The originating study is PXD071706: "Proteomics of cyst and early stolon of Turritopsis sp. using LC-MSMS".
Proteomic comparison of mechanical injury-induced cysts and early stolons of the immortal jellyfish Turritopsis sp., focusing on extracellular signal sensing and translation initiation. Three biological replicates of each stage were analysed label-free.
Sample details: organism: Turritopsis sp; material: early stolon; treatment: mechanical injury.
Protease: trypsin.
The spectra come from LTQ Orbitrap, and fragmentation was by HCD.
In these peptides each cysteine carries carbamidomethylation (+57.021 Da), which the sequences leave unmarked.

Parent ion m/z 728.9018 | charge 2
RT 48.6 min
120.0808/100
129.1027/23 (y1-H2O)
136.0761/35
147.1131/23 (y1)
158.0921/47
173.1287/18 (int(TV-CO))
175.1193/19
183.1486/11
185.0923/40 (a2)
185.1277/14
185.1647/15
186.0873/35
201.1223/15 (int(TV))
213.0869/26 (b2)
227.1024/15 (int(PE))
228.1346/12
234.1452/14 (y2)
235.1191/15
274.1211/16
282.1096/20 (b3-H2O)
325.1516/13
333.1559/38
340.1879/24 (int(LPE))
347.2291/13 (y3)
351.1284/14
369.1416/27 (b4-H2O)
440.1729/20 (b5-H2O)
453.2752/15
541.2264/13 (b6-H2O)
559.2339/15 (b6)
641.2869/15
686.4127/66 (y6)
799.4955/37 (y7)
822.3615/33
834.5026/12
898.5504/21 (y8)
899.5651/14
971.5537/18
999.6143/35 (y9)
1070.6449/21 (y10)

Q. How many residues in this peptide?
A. Number of residues: 14.

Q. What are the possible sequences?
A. DPSSATVLPEIISK
Posterior probability: 0.99
Not ruled out: nothing close

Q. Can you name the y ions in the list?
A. y1, y2, y3, y6, y7, y8, y9 and y10.

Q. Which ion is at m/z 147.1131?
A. m/z 147.1131 is y1: the last residue (K), charge 1+.

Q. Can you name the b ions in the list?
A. b2 and b6.

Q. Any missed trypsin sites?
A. None were missed.